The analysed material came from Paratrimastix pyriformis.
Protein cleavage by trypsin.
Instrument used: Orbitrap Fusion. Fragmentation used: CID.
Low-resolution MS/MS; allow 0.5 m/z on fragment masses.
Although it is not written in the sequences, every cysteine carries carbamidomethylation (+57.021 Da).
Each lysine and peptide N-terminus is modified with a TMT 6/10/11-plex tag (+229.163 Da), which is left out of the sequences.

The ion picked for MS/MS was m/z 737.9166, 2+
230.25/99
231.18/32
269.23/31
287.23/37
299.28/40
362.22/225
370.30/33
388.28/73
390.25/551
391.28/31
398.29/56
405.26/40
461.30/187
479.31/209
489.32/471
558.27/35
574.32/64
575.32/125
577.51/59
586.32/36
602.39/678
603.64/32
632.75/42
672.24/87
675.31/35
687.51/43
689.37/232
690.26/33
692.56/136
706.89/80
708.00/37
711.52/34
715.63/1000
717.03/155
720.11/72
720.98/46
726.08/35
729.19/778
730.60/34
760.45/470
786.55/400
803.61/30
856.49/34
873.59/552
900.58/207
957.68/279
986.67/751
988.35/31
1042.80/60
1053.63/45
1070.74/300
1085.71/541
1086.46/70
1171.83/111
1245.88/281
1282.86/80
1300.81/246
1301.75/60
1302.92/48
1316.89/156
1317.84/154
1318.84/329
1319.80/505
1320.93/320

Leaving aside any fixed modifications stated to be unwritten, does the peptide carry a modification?
No modifications to list.

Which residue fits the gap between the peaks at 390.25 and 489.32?
A residue mass of 99.07, that of valine (V), matches the observed gap of 99.07.

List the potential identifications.
CVLLANGLTER
Probability correct: 99%

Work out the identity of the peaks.
y3 (405.26), y5 (575.32), y6 (689.37), y7 (760.45), y8 (873.59), y9 (986.67), y10 (1085.71), b1 (390.25), b2 (489.32), b3 (602.39), b4 (715.63), b5 (786.55), b6 (900.58), b7 (957.68), b8 (1070.74), b9 (1171.83), b10 (1300.81), y2-NH3 (287.23), y3-NH3 (388.28), y5-NH3 (558.27), y8-NH3 (856.49), b8-NH3 (1053.63), b10-H2O (1282.86), a1 (362.22), a2 (461.30), a3 (574.32), a4 (687.51), precursor-H2O^2 (729.19), b1 isotope (391.28), y6 isotope (690.26), b10 isotope (1301.75)

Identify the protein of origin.
Polypyrimidine tract-binding protein 3 (PAPYR_3350, A0ABQ8USK8), residues 244 to 254.

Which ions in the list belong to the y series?
y3, y5, y6, y7, y8, y9 and y10.

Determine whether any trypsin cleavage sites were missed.
Missed cleavages: none.

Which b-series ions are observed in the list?
b1, b2, b3, b4, b5, b6, b7, b8, b9 and b10.